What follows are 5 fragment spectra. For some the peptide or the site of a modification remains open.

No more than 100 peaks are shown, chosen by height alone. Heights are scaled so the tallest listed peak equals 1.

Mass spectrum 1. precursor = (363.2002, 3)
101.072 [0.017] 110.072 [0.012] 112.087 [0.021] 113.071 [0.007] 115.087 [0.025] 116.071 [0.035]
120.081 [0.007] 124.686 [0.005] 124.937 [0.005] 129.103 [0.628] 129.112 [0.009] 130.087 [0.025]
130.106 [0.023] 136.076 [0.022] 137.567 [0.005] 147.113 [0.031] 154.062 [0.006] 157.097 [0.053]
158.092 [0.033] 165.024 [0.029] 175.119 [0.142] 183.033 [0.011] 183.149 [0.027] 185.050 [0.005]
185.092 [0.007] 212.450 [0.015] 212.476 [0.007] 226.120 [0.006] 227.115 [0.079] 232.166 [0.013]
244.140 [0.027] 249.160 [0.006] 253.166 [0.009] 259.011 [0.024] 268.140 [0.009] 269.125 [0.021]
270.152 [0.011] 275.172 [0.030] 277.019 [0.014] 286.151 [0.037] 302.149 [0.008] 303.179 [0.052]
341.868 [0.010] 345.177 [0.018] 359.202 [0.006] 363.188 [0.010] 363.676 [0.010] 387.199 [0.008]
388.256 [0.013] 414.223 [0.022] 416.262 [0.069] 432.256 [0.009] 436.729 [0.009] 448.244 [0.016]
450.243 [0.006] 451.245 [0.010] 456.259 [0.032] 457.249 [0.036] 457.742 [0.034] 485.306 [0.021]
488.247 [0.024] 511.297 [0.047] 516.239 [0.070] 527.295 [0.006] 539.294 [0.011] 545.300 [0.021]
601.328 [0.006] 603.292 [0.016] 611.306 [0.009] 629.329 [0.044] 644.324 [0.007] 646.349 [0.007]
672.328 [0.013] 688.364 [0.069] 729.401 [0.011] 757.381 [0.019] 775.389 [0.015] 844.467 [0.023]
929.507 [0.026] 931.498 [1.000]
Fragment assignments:
- y7+, 931.498
- a2+, 129.103
- y1+, 175.119
- internal SRE(+14.02)E, 516.239
- y3+, 416.262
- y5+, 688.364
- b2+, 157.097
- y2+, 303.179
- y2-NH3+, 286.151
- b8++, 457.249
- y7-NH3++, 457.742
- y1-NH3+, 158.092
- internal SR, 244.140
- a2+ iso1, 130.106
- y6+, 844.467
- y6-NH3++, 414.223
- y4+, 545.300
- imm. R-NH3, 112.087
- imm. Q, 101.072
- b6+, 672.328
- internal SRE(+14.02), 387.199
- b3-H2O+, 226.120
- y4-H2O+, 527.295
Proposed sequence: GVSRE(+14.02)EIQR - 70%; alternatively GVSREE(+14.02)IQR - 15%
Source protein: Elongation factor Tu (tuf, P33166); Neutral mass: 1086.579 Da

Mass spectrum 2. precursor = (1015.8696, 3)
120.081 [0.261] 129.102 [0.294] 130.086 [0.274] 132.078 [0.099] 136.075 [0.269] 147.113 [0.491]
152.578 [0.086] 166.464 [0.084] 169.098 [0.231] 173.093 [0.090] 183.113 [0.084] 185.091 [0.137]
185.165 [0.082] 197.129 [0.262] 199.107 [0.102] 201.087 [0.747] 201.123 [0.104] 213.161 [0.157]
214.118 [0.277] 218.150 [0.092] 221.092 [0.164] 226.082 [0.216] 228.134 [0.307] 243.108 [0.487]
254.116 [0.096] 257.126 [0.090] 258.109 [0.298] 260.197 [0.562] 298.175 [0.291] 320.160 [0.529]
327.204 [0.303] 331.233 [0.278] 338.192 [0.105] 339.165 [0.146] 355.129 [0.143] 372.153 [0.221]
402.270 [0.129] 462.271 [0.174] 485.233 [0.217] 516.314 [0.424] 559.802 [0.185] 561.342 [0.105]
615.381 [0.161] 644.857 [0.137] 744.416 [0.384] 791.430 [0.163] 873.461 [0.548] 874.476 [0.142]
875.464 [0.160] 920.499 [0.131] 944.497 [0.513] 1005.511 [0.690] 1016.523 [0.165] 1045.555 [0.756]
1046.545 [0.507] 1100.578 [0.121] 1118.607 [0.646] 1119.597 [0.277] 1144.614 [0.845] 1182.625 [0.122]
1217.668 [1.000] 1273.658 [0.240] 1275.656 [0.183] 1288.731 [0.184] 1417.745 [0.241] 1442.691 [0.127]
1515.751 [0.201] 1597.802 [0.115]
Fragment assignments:
- b12+, 1217.668
- y11+, 1144.614
- y10+, 1045.555
- internal AE, 201.087
- b10+, 1005.511
- b11+, 1118.607
- y2+, 260.197
- y8+, 873.461
- y9+, 944.497
- y1+, 147.113
- internal NQ, 243.108
- y5+, 516.314
- y7+, 744.416
- internal LN, 228.134
- internal QE, 258.109
- y1-H2O+, 129.102
- b3+, 298.175
- y3+, 331.233
- internal VN, 214.118
- y21-NH3++, 1119.597
- y1-NH3+, 130.086
- b2+, 197.129
- b14+, 1417.745
- y12+, 1273.658
- internal NQE, 372.153
- internal ELNQ, 485.233
- y14+, 1515.751
- b13+, 1288.731
- b8+, 791.430
- y6+, 615.381
- internal LV, 213.161
- y4+, 402.270
- b11-H2O+, 1100.578
- internal SL, 201.123
- internal PT, 199.107
- internal NAA, 257.126
- internal TA, 173.093
- internal SL-H2O, 183.113
- internal LV-CO, 185.165
Proposed sequence: VPTPN(-17.03)VSLVDLVAELNQEVTAEEVNAALK - 70%
Neutral mass: 3044.587 Da

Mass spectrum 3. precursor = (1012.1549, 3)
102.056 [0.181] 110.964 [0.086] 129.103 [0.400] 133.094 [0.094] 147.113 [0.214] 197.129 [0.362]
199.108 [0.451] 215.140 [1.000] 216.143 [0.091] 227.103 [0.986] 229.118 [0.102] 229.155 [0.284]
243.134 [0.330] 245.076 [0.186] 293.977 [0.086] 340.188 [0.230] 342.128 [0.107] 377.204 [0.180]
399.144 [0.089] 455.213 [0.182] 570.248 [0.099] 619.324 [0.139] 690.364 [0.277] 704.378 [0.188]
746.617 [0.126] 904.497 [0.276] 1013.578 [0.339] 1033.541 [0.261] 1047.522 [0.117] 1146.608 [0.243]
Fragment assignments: no assignments
Proposed sequence: no peptide assigned
Neutral mass: 3033.443 Da

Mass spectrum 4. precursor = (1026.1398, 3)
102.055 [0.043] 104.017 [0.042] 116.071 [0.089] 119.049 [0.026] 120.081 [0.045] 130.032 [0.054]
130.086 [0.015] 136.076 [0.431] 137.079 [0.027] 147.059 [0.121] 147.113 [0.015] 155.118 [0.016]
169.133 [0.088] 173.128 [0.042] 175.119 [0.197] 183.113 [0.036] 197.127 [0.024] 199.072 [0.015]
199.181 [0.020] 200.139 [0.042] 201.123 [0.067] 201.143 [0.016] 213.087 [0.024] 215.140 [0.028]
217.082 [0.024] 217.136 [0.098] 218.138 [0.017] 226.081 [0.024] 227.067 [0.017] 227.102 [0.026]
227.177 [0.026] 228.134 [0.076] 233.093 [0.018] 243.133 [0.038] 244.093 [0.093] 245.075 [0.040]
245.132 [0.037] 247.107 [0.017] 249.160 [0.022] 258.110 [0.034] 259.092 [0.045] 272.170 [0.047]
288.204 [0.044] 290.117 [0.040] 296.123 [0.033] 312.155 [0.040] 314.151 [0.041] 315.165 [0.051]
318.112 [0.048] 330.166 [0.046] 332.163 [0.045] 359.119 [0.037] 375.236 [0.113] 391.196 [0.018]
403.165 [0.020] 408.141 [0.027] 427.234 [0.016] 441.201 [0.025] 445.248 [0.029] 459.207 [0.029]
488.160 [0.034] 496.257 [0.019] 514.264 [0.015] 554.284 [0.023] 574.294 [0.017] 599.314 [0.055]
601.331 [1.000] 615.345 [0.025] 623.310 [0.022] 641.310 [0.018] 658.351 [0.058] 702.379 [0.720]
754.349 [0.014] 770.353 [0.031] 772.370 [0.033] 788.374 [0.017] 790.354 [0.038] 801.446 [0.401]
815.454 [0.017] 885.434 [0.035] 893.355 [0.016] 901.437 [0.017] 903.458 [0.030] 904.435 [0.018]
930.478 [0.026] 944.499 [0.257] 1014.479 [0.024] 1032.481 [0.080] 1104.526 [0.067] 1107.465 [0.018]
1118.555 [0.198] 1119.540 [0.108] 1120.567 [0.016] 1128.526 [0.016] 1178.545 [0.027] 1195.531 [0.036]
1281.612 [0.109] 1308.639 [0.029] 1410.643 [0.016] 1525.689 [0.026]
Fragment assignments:
- y5+, 601.331
- y6+, 702.379
- imm. Y, 136.076
- y7+, 801.446
- y8+, 944.499
- y9+, 1118.555
- y1+, 175.119
- y3+, 375.236
- y10+, 1281.612
- a2+, 217.136
- internal NE, 244.093
- b9+, 1032.481
- internal LN, 228.134
- internal SL, 201.123
- internal C[+71.0371]E[+14.0157], 318.112
- internal SLE, 330.166
- b3+, 332.163
- internal EE, 259.092
- y2+, 288.204
- imm. E, 102.055
- internal LN-CO, 200.139
- internal SL-CO, 173.128
- b3-H2O+, 314.151
- internal C[+71.0371]E[+14.0157]-CO, 290.117
- internal SLE-H2O, 312.155
- internal ED, 245.075
- b7+, 790.354
- internal LE, 243.133
- b2+, 245.132
- internal NED, 359.119
- internal SL-H2O, 183.113
- b8-H2O+, 885.434
- internal NEDE, 488.160
- b7-H2O+, 772.370
- b8+, 903.458
- b11+, 1308.639
- b4+, 445.248
- internal SLEE, 459.207
- internal LE-CO, 215.140
- internal DEY, 408.141
- imm. Y iso1, 137.079
- y19-H2O++, 1178.545
- y12+, 1525.689
- internal PE, 227.102
- b9-H2O+, 1014.479
- internal ES, 217.082
- internal NE-H2O, 226.081
- internal YLN, 391.196
- y10++, 641.310
- internal ED-H2O, 227.067
- b5+, 574.294
- a2+ iso1, 218.138
- b4-H2O+, 427.234
- y11+, 1410.643
- internal LN-CO iso1, 201.143
- internal ES-H2O, 199.072
- y12-H2O++, 754.349
Proposed sequence: IMSLEESLEYLNEDEYC[+71.0371]E[+14.0157]VTPESIR - 40%
Neutral mass: 3075.398 Da

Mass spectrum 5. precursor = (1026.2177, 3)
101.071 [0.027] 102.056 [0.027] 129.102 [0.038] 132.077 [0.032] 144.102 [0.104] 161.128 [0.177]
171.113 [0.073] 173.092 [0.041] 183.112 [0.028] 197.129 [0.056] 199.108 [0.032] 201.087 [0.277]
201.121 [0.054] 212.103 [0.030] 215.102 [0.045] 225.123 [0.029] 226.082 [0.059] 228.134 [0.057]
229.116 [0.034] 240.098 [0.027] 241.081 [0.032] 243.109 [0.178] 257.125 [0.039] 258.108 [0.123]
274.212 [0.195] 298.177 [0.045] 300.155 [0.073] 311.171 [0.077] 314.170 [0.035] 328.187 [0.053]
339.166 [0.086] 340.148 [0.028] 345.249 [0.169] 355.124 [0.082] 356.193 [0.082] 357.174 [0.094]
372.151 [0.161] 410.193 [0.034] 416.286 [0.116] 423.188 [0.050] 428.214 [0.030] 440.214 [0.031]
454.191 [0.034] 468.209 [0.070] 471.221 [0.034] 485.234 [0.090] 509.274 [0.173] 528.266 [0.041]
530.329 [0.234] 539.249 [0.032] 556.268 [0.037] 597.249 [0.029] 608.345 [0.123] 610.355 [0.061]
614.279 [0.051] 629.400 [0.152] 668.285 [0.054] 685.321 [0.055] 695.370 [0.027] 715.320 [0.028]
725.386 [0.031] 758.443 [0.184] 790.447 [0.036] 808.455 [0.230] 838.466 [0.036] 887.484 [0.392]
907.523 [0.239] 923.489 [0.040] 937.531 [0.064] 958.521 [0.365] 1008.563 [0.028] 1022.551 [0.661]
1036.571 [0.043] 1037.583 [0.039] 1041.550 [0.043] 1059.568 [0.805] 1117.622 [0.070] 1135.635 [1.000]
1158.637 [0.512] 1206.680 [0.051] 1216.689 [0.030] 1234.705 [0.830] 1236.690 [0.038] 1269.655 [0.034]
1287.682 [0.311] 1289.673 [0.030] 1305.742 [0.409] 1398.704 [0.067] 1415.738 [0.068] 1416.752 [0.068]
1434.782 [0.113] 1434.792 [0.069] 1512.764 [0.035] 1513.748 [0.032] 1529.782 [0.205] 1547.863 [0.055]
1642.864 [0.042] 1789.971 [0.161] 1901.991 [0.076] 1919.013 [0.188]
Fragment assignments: no assignments
Proposed sequence: unidentified
Neutral mass: 3075.631 Da

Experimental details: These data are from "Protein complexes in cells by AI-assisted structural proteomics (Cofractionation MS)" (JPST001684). Biological source: Bacillus subtilis subsp. subtilis str. 168. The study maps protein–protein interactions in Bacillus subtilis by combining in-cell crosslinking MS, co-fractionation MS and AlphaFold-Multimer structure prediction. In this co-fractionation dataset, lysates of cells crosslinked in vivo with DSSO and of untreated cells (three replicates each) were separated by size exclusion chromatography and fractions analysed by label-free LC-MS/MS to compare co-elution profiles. The protease here was trypsin. Instrument of acquisition: Q Exactive.